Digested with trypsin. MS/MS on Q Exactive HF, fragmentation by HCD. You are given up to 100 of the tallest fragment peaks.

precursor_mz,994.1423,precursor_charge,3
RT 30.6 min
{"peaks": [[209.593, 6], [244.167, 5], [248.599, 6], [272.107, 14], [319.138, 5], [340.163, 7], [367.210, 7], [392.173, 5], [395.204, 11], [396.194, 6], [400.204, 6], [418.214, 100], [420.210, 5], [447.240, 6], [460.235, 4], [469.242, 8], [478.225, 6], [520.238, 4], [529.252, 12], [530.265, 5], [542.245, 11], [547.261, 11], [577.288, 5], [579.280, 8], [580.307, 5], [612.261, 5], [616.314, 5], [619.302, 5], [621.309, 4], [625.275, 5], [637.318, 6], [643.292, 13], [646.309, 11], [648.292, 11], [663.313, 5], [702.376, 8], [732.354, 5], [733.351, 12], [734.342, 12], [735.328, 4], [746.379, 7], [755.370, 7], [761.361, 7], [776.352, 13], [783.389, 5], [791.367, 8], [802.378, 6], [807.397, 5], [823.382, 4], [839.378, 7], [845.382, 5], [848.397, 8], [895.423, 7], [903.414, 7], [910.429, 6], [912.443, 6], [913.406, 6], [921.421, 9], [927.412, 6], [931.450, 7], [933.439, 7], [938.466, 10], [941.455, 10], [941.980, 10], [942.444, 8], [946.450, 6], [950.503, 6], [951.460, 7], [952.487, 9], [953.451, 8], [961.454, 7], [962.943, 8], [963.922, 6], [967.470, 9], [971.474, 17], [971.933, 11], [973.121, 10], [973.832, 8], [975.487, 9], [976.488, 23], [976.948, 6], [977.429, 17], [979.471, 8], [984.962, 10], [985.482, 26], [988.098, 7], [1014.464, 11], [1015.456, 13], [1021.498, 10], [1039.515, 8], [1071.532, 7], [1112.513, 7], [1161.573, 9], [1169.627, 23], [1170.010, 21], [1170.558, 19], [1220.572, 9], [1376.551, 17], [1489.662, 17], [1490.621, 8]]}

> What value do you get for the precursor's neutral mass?
Subtract 1.00728 from the m/z and multiply the result by 3: 2979.405 Da.

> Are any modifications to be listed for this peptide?
Yes, specifically oxidation on M5, carbamidomethylation on C17 and carbamidomethylation on C25.

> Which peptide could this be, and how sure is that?
SLGHM(+15.99)TPVLSPQNLLSC(+57.02)DTHQQQGC(+57.02)R
ID confidence: 0.99
Next best: none close

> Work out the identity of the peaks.
392.17 y3, 520.24 y4, 648.29 y5, 776.35 y6, 913.41 y7, 1014.46 y8, 1376.55 y11, 395.20 b4, 542.25 b5, 643.29 b6, 420.21 b8^2+, 952.49 b9, 1039.52 b10, 746.38 b14^2+, 1112.51 y19-NH3^2+, 625.28 b6-H2O, 1021.50 b10-H2O, 367.21 a4